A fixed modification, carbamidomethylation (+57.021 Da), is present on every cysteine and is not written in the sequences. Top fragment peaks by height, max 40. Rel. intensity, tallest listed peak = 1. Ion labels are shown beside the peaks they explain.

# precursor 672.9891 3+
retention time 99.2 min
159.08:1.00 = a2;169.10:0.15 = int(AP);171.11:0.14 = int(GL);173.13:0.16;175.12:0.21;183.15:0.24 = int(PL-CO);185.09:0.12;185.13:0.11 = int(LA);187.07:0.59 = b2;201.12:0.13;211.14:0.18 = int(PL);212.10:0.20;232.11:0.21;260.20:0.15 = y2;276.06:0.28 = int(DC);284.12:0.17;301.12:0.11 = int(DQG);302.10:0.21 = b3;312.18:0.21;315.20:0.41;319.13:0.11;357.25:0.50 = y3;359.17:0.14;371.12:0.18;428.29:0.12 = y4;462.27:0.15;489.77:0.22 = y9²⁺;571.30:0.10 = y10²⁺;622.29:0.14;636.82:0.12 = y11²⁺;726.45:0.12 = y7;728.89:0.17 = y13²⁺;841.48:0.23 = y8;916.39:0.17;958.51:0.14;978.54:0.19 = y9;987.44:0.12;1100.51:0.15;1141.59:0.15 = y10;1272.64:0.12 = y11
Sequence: DADCVLAMYHDQGLAPLK, 99%
Modifications: only the fixed ones
Formula: C87H137N23O28S2
Theoretical neutral mass: 2015.9445 Da
Intensity explained: 62%
Bonds covered: 11 of 17
Source protein: 4-hydroxythreonine-4-phosphate dehydrogenase (pdxA, Q1LRA2)
Location: 269-286
Organism: Cupriavidus metallidurans
Measured neutral mass: 2015.945 Da
Stretches of unproven order: D1-A2, C4-V5, L6-A7, Q12-L14, L17-K18

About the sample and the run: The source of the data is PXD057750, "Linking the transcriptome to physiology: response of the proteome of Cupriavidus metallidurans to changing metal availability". Sampled organism(s): Cupriavidus metallidurans CH34. Sample details: medium: Tris-buffered mineral salt medium with sodium gluconate. The proteins underwent trypsin digestion. The instrument in this experiment was Orbitrap Exploris 480; ions were fragmented by HCD.